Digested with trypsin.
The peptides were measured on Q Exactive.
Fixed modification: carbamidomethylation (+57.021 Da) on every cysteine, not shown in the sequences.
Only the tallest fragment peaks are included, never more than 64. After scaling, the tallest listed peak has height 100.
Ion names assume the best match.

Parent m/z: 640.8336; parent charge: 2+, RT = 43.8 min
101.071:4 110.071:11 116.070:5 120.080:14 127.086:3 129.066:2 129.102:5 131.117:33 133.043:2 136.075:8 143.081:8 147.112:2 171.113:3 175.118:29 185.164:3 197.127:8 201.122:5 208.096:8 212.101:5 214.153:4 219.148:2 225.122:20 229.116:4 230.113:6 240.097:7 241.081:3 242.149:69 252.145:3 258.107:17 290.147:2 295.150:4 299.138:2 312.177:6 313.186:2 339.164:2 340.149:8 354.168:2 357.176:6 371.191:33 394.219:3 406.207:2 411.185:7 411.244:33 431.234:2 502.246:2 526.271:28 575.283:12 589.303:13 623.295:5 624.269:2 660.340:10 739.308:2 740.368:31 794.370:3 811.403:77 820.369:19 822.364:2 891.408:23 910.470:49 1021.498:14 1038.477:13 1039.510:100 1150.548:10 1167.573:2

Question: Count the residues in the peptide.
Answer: 11 residues long.

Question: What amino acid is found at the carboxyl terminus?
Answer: R, that is, arginine.

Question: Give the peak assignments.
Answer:
- 175.12: y1
- 312.18: y2
- 411.24: y3
- 526.27: y4
- 740.37: y6
- 811.40: y7
- 406.21: y7^2
- 910.47: y8
- 1039.51: y9
- 1167.57: y10
- 242.15: b2
- 371.19: b3
- 295.15: y2-NH3
- 394.22: y3-NH3
- 624.27: y5-NH3
- 794.37: y7-NH3
- 1021.50: y9-H2O
- 1150.55: y10-NH3
- 575.28: y10-H2O^2
- 225.12: b2-NH3
- 354.17: b3-NH3
- 214.15: a2
- 171.11: internal-VA
- 201.12: internal-EV-CO
- 229.12: internal-EV
- 230.11: internal-QE-CO
- 240.10: internal-QE-H2O
- 258.11: internal-QE
- 339.16: internal-QEV-H2O
- 357.18: internal-QEV
- 101.07: Imm-Q
- 110.07: Imm-H

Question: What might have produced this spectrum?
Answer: IQEVAVDDVHR (confidence 0.99)

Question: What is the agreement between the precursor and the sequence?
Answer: Theoretical m/z = 640.8333, thus error = +0.5 ppm.

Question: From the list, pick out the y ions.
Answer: y1, y2, y3, y4, y6, y7, y8, y9 and y10.

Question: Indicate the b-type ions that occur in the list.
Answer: b2 and b3.